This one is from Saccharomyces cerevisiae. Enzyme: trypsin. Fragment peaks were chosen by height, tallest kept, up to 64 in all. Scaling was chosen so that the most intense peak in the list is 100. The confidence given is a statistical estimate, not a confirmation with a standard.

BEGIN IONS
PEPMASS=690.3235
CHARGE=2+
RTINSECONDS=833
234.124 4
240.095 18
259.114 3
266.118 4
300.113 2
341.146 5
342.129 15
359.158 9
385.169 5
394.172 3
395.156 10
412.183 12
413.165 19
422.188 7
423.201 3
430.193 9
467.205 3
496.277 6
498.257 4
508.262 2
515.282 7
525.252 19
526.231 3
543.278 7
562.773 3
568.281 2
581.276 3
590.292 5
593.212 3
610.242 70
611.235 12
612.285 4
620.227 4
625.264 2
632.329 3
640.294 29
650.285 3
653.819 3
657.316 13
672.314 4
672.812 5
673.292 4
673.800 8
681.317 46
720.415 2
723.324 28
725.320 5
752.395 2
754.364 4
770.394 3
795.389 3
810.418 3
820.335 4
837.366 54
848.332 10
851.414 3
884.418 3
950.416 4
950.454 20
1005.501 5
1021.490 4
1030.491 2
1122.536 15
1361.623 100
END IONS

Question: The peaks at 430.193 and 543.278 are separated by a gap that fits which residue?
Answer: Here the gap is 113.085, a match for leucine or isoleucine (L/I) with its residue mass of 113.084.

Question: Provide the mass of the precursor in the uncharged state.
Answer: 1378.632 Da, found by subtracting 1.00728 from the m/z and multiplying the difference by 2.

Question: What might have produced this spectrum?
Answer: QETAINIGMSC(cam)R - 99%

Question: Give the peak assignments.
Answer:
b2-H2O 240.095
b3-H2O 341.146
b3-NH3 342.129
b3 359.158
b4-H2O 412.183
b4-NH3 413.165
y3 422.188
b4 430.193
a5 515.282
b5 543.278
y5-NH3 593.212
y5 610.242
y5 iso1 611.235
b6-NH3 640.294
b6 657.316
precursor-H2O^2+ 681.317
y6 723.324
b7-H2O 752.395
b7 770.394
y7-NH3 820.335
y7 837.366
y8 950.454
y9 1021.490
y10 1122.536

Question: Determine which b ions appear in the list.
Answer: b3, b4, b5, b6 and b7.

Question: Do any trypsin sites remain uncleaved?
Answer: No site was missed.

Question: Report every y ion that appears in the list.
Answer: y3, y5, y6, y7, y8, y9 and y10.